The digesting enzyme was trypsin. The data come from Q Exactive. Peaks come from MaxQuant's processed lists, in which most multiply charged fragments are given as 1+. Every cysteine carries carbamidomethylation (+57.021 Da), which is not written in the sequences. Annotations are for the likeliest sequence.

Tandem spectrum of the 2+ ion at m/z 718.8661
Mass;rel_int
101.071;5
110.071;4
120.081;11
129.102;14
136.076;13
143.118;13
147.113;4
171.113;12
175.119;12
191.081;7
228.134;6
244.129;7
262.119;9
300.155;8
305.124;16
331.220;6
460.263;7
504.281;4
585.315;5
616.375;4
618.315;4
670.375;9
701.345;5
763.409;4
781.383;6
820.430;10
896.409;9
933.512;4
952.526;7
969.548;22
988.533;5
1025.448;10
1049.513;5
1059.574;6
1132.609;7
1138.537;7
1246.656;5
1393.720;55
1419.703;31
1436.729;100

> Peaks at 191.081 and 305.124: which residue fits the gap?
Taking the difference yields 114.043, in agreement with asparagine (N), residue mass 114.043.

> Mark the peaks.
175.12  y1
331.22  y2
460.26  y3
969.55  y8
1132.61  y9
1246.66  y10
191.08  b1
305.12  b2
952.53  y8-NH3
1436.73  precursor
300.16  int. IAD
120.08  immonium F
136.08  immonium Y

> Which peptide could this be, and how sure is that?
[Carbamyl]-FNYPIIADERR
Match confidence: strong

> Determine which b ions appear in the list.
b1 and b2.

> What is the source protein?
Thioredoxin domain-containing protein (NEMVEDRAFT_v1g234225, A7RMT9), residues 97 to 107.